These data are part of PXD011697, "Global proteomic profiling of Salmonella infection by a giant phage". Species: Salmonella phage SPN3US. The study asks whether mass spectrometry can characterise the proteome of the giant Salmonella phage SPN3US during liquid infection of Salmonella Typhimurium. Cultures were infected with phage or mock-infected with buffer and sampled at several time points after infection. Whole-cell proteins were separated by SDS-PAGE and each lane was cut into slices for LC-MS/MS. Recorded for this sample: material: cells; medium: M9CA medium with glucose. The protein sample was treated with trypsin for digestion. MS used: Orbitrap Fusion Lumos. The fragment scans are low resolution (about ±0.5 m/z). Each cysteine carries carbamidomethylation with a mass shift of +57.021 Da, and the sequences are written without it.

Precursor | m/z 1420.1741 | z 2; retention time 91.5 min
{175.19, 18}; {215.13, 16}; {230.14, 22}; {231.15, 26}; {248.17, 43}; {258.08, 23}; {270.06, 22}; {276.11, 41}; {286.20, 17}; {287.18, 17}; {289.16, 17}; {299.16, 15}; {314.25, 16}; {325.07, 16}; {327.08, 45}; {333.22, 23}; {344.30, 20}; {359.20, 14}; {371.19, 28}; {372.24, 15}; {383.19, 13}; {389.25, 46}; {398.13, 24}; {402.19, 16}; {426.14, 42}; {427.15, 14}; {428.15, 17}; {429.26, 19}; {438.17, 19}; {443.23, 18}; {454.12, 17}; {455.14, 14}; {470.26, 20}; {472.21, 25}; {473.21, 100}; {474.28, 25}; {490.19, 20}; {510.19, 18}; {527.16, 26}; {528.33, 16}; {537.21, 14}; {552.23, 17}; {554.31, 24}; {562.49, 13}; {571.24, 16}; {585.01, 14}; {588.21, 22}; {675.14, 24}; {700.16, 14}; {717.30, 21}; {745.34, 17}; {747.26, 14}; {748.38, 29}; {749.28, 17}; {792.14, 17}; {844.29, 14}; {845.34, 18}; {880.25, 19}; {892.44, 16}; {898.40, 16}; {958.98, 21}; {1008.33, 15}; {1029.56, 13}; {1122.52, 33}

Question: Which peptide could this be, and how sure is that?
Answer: QFITPDNVQNGVAFWNQYEDALNR
ID confidence: confident

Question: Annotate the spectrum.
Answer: y1 at 175.19 | a2 at 248.17 | b2-H2O at 258.08 | b2 at 276.11 | y2 at 289.16 | b3-H2O at 371.19 | b3 at 389.25 | y3 at 402.19 | b4-H2O at 472.21 | y4 at 473.21 | y4 isotope at 474.28 | b4 at 490.19 | y5-NH3 at 571.24 | y5 at 588.21 | y6 at 717.30 | y7 at 880.25 | b8-NH3 at 898.40 | y8 at 1008.33 | y9 at 1122.52

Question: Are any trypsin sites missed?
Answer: It has none.

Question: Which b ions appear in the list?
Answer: b2, b3 and b4.

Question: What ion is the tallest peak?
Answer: The ion at m/z 473.21 is y4, corresponding to the last 4 residues (ALNR), charge 1+.